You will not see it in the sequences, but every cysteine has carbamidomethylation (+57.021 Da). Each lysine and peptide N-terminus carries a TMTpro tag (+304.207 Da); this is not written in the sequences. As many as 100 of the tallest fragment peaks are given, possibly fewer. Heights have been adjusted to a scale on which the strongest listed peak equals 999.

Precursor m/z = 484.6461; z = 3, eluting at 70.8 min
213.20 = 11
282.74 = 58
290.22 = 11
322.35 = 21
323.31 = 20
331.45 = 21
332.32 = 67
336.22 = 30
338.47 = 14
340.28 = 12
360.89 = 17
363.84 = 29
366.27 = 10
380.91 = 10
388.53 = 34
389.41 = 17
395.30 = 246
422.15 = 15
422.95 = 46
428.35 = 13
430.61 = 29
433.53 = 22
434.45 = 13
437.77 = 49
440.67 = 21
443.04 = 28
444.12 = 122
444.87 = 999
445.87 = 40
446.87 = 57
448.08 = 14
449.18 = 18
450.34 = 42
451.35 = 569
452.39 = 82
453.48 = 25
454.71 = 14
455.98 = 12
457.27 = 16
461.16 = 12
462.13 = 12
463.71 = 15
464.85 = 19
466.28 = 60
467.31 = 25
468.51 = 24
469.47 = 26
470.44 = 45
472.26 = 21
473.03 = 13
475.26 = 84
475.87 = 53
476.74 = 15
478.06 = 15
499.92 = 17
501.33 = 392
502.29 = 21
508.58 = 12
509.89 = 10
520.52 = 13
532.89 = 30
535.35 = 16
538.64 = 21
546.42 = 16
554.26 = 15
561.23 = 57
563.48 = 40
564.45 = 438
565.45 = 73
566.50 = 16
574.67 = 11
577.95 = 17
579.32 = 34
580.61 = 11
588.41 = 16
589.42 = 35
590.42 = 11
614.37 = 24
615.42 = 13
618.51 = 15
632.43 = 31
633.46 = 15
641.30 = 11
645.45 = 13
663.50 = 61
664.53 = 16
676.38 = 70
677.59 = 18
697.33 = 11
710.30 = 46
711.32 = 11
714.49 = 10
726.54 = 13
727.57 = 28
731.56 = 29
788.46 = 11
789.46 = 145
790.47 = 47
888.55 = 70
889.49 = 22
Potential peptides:
#1 WGQIVLK (60%)
#2 FHSLVLK (15%)
More than one peptide fits the precursor and some of the fragments.
Assignments for the leading candidate:
ion	m/z
y(1)	451.35
y(2)	564.45
y(3)	663.50
b(3)	676.38
b(4)	789.46
b(4)++	395.30
b(5)	888.55
b(5)++	444.87
b(6)++	501.33
y(1) M+1	452.39
y(2) M+1	565.45
y(3) M+1	664.53
b(4) M+1	790.47
b(5) M+1	889.49

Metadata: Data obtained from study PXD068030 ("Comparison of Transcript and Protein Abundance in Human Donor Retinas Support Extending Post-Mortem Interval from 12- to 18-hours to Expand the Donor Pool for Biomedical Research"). Source organism: Homo sapiens. Sample conditions: material: retina (macular punch inferior to fovea); mixed in multiplex: post-mortem interval 12 h and 18 h, 7 donors; fraction: high pH fraction 40% acetonitrile. The digest was prepared with trypsin. Mass spectrometer Orbitrap Eclipse, fragmentation CID. The fragment scans are low resolution (about ±0.5 m/z).